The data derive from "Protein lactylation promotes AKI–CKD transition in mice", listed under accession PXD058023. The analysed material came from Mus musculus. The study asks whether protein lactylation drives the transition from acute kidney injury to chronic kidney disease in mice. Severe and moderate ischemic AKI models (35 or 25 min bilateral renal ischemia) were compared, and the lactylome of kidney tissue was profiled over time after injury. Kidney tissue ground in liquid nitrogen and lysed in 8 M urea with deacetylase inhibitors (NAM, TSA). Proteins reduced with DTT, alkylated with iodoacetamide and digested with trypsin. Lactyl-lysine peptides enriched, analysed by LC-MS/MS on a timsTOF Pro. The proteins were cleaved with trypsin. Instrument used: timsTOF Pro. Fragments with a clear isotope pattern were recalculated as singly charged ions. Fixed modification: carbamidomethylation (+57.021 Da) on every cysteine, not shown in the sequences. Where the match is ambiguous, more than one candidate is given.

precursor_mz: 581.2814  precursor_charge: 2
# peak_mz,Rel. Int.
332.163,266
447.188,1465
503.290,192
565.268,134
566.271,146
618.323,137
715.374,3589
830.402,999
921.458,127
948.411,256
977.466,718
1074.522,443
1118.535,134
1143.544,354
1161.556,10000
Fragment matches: 503.29 -> y3 +NK[hydroxyisobutyryl]R; 618.32 -> y4 +D; 715.37 -> y5 +P; 830.40 -> y6 +D; 977.47 -> y7 +F; 1074.52 -> y8 +P; 332.16 -> b3 +SPF; 447.19 -> b4 +D; 1161.56 -> prec
ID: SPFDPDNK[hydroxyisobutyryl]R - 0.90
PTMs: hydroxyisobutyrylation on K8; Formula: C50H76N14O18; Share of listed intensity explained: 94%; Cleavages seen: 6 of 8; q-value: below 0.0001; Protein's organism: Mus musculus; Order not fixed by the main ion series: N7-R9